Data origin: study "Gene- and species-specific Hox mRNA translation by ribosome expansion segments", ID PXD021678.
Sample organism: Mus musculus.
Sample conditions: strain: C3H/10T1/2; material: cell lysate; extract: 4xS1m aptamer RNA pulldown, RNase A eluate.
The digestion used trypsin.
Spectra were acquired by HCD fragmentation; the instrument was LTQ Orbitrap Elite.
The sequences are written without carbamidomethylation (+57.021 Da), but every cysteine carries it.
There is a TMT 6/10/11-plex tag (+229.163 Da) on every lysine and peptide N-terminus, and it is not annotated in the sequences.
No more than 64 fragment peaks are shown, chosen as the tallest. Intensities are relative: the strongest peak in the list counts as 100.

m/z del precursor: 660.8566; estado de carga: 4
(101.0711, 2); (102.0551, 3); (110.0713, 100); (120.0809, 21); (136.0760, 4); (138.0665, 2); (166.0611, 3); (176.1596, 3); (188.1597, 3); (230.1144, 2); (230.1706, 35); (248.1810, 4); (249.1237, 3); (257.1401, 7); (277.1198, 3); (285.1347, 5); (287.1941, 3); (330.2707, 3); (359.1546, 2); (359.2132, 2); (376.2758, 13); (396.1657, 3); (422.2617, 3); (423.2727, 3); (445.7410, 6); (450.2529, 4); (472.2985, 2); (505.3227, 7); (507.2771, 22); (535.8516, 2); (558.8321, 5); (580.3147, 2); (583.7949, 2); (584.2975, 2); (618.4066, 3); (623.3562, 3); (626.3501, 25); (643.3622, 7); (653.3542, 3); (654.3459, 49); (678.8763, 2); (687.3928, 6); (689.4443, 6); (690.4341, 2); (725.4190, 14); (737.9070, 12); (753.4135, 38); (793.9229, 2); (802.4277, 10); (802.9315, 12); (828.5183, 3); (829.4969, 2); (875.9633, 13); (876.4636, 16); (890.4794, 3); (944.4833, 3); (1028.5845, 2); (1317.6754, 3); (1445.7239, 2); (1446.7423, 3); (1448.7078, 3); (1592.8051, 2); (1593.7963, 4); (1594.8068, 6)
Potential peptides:
- GYGFVHFETQEAAERAIEK - probable
Modifications: only the fixed ones
Formula: C114[13C]8H184N28[15N]2O35
Error: +8.5 ppm
Share of listed intensity explained: 88%
Bond coverage: 16 of 18
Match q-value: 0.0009
Precursor neutral mass: 2639.397 Da
Residues the ladder does not order: A12-E14
Marked peaks:
imm(Q)	101.07
imm(E)	102.06
imm(H)	110.07
imm(F)	120.08
imm(Y)	136.08
TQ internal	230.11
whole tag	230.17
FE-CO internal	249.12
HF-CO internal	257.14
FE internal	277.12
HF internal	285.13
b1	287.19
ETQ internal	359.15
y1	376.28
a2	422.26
y5++	423.27
b6++	445.74
b2	450.25
y2	505.32
b3	507.28
y8++	558.83
b8++	583.79
b8++ isotope	584.30
y3	618.41
y9++	623.36
a4	626.35
b4	654.35
y10-NH3++	678.88
y10++	687.39
y4	689.44
a5	725.42
y11++	737.91
b5	753.41
y12-NH3++	793.92
y12++	802.43
y12++ isotope	802.93
y5-NH3	828.52
y13++	875.96
y13++ isotope	876.46
b6	890.48
y14++	944.48
y7-NH3	1028.58